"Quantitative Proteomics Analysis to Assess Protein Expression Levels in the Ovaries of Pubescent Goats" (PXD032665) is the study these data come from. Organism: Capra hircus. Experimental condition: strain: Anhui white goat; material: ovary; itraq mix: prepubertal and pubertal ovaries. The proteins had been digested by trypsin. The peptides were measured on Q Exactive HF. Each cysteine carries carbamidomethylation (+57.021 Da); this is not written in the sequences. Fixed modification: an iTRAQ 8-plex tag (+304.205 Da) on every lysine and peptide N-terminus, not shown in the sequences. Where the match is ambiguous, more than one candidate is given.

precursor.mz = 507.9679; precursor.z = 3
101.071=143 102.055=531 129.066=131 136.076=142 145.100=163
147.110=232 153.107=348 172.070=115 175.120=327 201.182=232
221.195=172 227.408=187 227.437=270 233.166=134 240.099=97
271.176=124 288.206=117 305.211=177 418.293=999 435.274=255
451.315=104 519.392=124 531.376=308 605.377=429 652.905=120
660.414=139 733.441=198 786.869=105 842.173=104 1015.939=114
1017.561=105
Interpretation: LLEEQGIFLR [almost certain, 99%]
Mods: only the fixed ones; Matched intensity: 56%; Bonds covered: 8 of 9; Measured neutral mass: 1520.882 Da
Fragment ions: 101.071 immonium Q | 102.055 immonium E | 175.120 y1 | 271.176 y2-NH3 | 288.206 y2 | 305.211 intact tag | 418.293 b1 | 435.274 y3 | 531.376 b2 | 605.377 y5 | 660.414 b3 | 733.441 y6